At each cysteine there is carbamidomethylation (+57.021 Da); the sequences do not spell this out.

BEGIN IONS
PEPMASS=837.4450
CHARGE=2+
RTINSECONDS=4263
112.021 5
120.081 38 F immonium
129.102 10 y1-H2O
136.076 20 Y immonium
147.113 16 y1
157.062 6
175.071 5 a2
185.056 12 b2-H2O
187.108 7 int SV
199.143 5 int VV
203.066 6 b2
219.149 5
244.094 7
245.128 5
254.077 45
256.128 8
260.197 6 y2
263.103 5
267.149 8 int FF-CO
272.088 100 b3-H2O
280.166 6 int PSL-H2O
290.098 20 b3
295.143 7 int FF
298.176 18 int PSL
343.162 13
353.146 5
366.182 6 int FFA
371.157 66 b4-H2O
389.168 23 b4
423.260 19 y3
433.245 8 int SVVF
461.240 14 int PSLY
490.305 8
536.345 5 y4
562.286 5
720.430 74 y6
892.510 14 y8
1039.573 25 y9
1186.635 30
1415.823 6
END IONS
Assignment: DSSVVFFATPSLYLK (99%)
Mods: none | Theoretical neutral mass: 1672.8712 Da | Bond coverage: 10 of 14 | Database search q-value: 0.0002 | Protein match: Glycerol-3-phosphate dehydrogenase [NAD(P)+] (gpsA, S6A2N2)

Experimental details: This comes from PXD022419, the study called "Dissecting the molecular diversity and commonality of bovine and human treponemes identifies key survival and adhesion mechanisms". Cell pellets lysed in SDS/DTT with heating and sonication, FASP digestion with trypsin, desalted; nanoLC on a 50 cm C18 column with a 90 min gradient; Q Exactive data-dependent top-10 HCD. Recorded for this sample: organism: Treponema pedis; material: cell pellet. Digest: trypsin. The instrument used was Q Exactive.